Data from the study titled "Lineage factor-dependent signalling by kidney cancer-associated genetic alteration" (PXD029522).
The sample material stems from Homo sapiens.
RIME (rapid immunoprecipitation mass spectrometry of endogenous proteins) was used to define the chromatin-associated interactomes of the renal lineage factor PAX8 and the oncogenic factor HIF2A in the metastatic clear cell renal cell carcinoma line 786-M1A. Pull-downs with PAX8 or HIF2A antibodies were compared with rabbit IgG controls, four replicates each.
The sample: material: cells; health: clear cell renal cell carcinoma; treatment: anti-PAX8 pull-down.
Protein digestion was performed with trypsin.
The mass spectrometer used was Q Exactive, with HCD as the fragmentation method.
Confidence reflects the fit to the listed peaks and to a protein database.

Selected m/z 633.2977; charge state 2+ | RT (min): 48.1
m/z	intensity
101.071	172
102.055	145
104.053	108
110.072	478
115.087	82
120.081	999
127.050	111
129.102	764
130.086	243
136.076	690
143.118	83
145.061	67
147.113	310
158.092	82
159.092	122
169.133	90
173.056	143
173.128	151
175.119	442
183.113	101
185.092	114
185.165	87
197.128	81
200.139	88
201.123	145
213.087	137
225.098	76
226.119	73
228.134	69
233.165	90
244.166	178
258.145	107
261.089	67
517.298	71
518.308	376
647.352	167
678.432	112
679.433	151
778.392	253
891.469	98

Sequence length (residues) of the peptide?
Peptide length = 11 residues.

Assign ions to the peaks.
102.055 = immonium E | 104.053 = immonium M | 120.081 = immonium F | 145.061 = a2 | 158.092 = y1-NH3 | 173.056 = b2 | 175.119 = y1 | 518.308 = y4 | 647.352 = y5 | 778.392 = y6 | 891.469 = y7

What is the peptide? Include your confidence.
GDSDLMEPVFR, confident

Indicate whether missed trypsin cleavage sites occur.
Zero.

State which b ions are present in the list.
b2.